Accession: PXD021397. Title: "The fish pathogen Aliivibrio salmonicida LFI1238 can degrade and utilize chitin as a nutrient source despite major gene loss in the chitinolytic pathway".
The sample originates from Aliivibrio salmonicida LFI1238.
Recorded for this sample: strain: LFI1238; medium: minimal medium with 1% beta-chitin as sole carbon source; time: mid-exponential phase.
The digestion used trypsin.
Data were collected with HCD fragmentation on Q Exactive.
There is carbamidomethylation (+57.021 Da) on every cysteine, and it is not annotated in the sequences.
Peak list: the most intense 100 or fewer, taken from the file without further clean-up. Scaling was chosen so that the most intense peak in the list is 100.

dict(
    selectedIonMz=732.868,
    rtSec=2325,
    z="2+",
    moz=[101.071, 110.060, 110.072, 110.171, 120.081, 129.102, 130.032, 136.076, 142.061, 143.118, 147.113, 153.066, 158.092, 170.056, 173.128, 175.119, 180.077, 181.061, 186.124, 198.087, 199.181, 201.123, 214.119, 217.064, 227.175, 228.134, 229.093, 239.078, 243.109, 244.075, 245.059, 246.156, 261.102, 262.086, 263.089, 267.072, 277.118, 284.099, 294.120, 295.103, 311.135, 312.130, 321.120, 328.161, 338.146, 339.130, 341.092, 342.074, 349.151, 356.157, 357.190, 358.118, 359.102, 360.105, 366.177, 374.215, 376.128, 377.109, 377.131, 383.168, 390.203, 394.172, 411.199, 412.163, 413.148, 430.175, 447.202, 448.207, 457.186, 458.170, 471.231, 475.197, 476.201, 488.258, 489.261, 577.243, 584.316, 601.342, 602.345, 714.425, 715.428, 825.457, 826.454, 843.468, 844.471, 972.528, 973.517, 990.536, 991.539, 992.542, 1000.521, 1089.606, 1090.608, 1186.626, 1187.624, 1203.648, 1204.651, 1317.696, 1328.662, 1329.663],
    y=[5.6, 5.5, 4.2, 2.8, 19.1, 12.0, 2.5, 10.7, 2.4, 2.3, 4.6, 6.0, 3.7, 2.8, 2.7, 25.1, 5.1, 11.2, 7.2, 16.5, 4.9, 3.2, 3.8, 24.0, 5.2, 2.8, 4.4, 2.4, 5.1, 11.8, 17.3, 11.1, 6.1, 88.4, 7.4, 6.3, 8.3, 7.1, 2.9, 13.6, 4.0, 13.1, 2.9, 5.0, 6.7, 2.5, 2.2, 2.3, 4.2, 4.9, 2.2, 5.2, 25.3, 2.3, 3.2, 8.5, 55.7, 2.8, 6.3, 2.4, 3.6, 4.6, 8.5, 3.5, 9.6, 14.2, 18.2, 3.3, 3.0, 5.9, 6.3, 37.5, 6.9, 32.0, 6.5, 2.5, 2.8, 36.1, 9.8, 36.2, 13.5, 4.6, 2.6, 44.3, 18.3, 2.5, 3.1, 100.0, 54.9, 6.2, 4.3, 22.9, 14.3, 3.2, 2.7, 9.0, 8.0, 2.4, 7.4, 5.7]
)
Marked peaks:
101.07: imm Q
120.08: imm F
158.09: y1-NH3
175.12: y1
186.12: internal NV-CO
198.09: b2-CH4SO
199.18: internal II-CO
214.12: internal NV
227.18: internal II
228.13: internal IN
229.09: internal NN
243.11: internal NQ
244.08: b2-H2O
245.06: b2-NH3
246.16: y2
262.09: b2
263.09: b2 isotope
277.12: internal FE
312.13: b3-CH4SO
328.16: internal NNV
357.19: y3-NH3
358.12: b3-H2O
359.10: b3-NH3
360.11: b3-NH3 isotope
374.22: y3
376.13: b3
377.13: b3 isotope
390.20: internal FEI
411.20: b4-CH4SO
447.20: a4
448.21: a4 isotope
457.19: b4-H2O
458.17: b4-NH3
471.23: y4-NH3
475.20: b4
476.20: b4 isotope
488.26: y4
489.26: y4 isotope
584.32: y5-NH3
601.34: y5
602.35: y5 isotope
714.43: y6
715.43: y6 isotope
825.46: y7-H2O
826.45: y7-H2O isotope
843.47: y7
844.47: y7 isotope
972.53: y8-H2O
973.52: y8-NH3
990.54: y8
991.54: y8 isotope
992.54: y8 2nd isotope
1089.61: y9
1090.61: y9 isotope
1186.63: y10-NH3
1187.62: y10-NH3 isotope
1203.65: y10
1204.65: y10 isotope
1317.70: y11
Top hit: M[Oxidation]NNVFEIINQAR
P(correct): 0.99
Mods: oxidation on M1
Elemental formula: C62H101N19O20S
Calculated mass: 1463.7191 Da
Intensity explained: 80%
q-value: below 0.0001
Neutral mass: 1463.721 Da
Stretches of unproven order: none